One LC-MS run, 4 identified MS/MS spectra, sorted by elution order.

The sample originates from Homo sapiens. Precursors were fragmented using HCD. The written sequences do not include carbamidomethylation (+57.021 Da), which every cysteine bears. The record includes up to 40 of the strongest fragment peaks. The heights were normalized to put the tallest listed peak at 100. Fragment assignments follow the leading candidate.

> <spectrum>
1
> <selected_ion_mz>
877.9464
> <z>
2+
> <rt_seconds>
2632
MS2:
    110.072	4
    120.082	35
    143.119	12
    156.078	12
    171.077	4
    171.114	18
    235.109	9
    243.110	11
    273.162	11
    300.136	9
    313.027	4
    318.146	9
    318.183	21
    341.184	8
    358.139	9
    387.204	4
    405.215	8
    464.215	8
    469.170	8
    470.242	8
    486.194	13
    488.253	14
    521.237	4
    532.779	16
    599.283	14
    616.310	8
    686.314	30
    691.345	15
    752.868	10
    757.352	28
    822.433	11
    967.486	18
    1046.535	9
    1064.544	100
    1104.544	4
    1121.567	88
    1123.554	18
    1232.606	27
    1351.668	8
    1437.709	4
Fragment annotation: imm. H = 110.072, imm. F = 120.082, a2 = 143.119, y1 = 156.078, b2 = 171.114, internal FS = 235.109, y2 = 243.110, b3 = 318.183, y3 = 358.139, b4-H2O = 387.204, b4 = 405.215, internal FSTQ = 464.215, y4-NH3 = 469.170, y4 = 486.194, b5-H2O = 488.253, y10++ = 532.779, y5 = 599.283, b6-H2O = 616.310, y6 = 686.314, b7 = 691.345, y7 = 757.352, y9 = 967.486, y10-H2O = 1046.535, y10 = 1064.544, y11-NH3 = 1104.544, y11 = 1121.567, y12-NH3 = 1232.606, y14 = 1437.709
Leading candidate: AVFSTQGPPLASLQDSH (99%)

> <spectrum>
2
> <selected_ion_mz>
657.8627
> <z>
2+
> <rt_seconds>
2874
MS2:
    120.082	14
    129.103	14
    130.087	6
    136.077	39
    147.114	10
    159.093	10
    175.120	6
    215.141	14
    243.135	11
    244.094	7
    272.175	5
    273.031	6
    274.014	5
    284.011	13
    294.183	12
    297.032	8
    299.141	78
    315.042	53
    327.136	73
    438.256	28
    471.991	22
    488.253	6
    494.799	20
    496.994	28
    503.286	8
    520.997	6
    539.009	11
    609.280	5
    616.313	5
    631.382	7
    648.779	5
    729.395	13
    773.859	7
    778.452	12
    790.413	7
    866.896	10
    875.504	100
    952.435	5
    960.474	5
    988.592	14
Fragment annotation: imm. F = 120.082, y1-H2O = 129.103, y1-NH3 = 130.087, imm. Y = 136.077, y1 = 147.114, internal DQ = 244.094, a2 = 299.141, b2 = 327.136, y7++ = 438.256, internal PFKD = 488.253, y8++ = 494.799, y4 = 503.286, internal PFKDQ = 616.313, y5 = 631.382, internal PFKDQL = 729.395, y6 = 778.452, y7 = 875.504, y8 = 988.592
Leading candidate: YYLPFKDQLK (99%)

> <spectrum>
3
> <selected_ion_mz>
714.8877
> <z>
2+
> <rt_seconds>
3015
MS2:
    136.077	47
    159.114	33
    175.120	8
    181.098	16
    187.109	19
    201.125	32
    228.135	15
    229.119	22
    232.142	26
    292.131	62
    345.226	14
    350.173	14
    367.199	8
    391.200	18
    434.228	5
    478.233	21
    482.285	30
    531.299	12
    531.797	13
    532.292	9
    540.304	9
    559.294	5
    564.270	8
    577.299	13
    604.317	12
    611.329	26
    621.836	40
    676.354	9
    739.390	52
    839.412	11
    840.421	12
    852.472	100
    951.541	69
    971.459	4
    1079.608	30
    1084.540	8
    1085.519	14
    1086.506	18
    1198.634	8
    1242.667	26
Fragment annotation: imm. Y = 136.077, a2 = 159.114, y1 = 175.120, b2 = 187.109, internal QV = 228.135, y2 = 232.142, internal YQ = 292.131, y3 = 345.226, b3 = 350.173, internal VYQ = 391.200, b4 = 478.233, y4 = 482.285, y9-H2O++ = 531.299, y9-H2O++ 13C = 531.797, y9++ = 540.304, b5-H2O = 559.294, b5 = 577.299, y5 = 611.329, y10++ = 621.836, y6 = 739.390, y7 = 852.472, y8 = 951.541, y9 = 1079.608, b9 = 1084.540, y10 = 1242.667
Leading candidate: SVYQVLQEHLGR (99%)

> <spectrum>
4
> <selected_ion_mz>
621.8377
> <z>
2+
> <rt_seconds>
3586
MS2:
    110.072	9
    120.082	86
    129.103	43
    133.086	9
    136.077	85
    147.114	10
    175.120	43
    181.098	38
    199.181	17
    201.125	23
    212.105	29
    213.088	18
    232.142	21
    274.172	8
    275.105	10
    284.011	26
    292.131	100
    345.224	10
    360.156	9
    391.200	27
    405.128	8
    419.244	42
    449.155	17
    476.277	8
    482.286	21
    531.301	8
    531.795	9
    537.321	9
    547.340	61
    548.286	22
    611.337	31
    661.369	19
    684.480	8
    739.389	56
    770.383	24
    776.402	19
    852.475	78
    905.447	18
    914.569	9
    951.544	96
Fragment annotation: imm. H = 110.072, imm. Y = 136.077, y1 = 175.120, y2 = 232.142, b2-NH3 = 275.105, b2 = 292.131, y3 = 345.224, b3 = 391.200, y8++ = 476.277, y4 = 482.286, y9-H2O++ = 531.301, y9-NH3++ = 531.795, y6 = 739.389, y7 = 852.475, y8 = 951.544
Leading candidate: YQVLQEHLGR (99%)